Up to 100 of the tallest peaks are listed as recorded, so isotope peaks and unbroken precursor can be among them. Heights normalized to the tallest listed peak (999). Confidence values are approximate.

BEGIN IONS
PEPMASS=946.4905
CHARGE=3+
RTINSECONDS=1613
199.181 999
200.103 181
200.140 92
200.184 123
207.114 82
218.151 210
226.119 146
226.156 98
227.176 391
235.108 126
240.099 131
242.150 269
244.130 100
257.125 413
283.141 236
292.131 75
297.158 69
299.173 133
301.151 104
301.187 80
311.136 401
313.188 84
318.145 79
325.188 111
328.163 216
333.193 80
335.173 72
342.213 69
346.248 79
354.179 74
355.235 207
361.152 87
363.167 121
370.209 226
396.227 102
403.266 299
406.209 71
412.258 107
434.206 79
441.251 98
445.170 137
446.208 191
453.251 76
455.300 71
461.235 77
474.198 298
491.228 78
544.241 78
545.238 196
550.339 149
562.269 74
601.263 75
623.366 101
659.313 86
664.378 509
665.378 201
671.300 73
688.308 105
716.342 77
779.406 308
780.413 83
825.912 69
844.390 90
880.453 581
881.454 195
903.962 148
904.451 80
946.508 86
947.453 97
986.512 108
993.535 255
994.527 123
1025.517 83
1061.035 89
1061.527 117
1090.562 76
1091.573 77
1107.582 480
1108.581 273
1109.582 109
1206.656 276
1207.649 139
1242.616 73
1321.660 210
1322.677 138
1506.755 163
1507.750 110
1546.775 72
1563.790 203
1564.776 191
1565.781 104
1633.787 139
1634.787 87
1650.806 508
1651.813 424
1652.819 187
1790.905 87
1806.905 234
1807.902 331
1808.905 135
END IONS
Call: IIQGAAYAGSVGVSGGQDVNLTDNFGKAK (99%)
Modified residues: none; Chemical formula: C123H197N35O42; Share of listed intensity explained: 70%; Cleavages seen: 20 of 28; Precursor neutral mass: 2836.450 Da
Fragment assignments: 199.18 a2+, 880.45 y8+, 664.38 y6+, 1650.81 y16+, 1107.58 y10+, 1651.81 y16+ 13C, 257.13 int. QGA, 227.18 b2+, 1807.90 y18+ 13C, 779.41 y7+, 403.27 y4+, 1206.66 y11+, 1108.58 y10+ 13C, 242.15 int. IQ, 993.54 y9+, 1806.91 y18+, 370.21 int. IQGA, 328.16 int. QGAA, 218.15 y2+, 1321.66 y12+, 355.24 b3+, 1563.79 y15+, 665.38 y6+ 13C, 881.45 y8+ 13C, 1652.82 y16+ 13C2, 200.10 int. GAA, 1506.76 y14+, 550.34 y5+, 903.96 y18++, 226.12 int. GSV-H2O, 1207.65 y11+ 13C, 1633.79 y16-NH3+, 1808.91 y18+ 13C2, 299.17 int. IQG, 235.11 int. AY, 200.18 a2+ 13C, 363.17 int. GAAY, 1507.75 y14+ 13C, 1109.58 y10+ 13C2, 412.26 b4+, 301.15 int. GSVG, 244.13 int. GSV, 200.14 y2-H2O+, 1061.04 y22++, 1634.79 y16-NH3+ 13C, 1025.52 y21++, 780.41 y7+ 13C, 207.11 int. AY-CO, 333.19 int. FGK, 346.25 y3+, 1091.57 y10-NH3+ 13C, 1090.56 y10-NH3+, 292.13 int. YAG, 1546.78 y15-NH3+, 825.91 y16++

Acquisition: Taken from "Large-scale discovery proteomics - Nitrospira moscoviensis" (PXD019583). The analysed material came from Nitrospira moscoviensis. Recorded for this sample: strain: M-1; genome: NZ_CP011801.1; material: cells; medium: NOB mineral salts medium with nitrite; setting: membrane bioreactor, steady state; extract: membrane protein fraction (DDM solubilised). Enzyme: trypsin. Source instrument: Q Exactive.